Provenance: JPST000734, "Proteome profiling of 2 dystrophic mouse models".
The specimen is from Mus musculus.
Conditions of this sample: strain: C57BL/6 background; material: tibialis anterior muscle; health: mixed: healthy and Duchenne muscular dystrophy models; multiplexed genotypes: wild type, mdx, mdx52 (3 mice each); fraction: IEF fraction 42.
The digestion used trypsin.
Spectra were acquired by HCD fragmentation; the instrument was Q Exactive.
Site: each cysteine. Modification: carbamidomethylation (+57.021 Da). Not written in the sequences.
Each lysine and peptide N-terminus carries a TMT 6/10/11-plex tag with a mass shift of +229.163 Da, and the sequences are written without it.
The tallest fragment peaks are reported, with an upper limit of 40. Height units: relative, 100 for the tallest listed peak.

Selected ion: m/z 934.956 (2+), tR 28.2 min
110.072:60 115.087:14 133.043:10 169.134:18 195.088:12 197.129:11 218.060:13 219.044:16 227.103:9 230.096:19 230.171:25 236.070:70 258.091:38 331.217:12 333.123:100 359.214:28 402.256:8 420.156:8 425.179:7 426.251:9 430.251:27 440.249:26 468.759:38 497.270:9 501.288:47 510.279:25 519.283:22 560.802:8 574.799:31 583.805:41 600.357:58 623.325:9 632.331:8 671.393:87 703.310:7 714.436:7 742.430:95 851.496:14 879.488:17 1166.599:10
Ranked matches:
#1 EAAVAAHGTEPVSSPCG | 0.99
Mods: only the fixed ones | Chemical formula: C75[13C]4H126N21[15N]O28S | Calculated monoisotopic mass: 1867.8937 Da | Cleavages seen: 14 of 16 | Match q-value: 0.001 | Taxon: Mus musculus | Measured neutral mass: 1867.897 Da
Fragment ions: imm. H at 110.072 | imm. C(cam) at 133.043 | internal-PV-CO at 169.134 | internal-HG at 195.088 | internal-PV at 197.129 | y2-H2O at 218.060 | internal-EP at 227.103 | internal-PC-CO at 230.096 | tag ion at 230.171 | y2 at 236.070 | internal-PC at 258.091 | a1 at 331.217 | y3 at 333.123 | b1 at 359.214 | a2 at 402.256 | y4 at 420.156 | internal-HGTE at 425.179 | b2 at 430.251 | b8^2 at 468.759 | b3 at 501.288 | b9-H2O^2 at 510.279 | b9^2 at 519.283 | b10-H2O^2 at 574.799 | b10^2 at 583.805 | b4 at 600.357 | b11-H2O^2 at 623.325 | b11^2 at 632.331 | b5 at 671.393 | y7 at 703.310 | a6 at 714.436 | b6 at 742.430 | a7 at 851.496 | b7 at 879.488 | b10 at 1166.599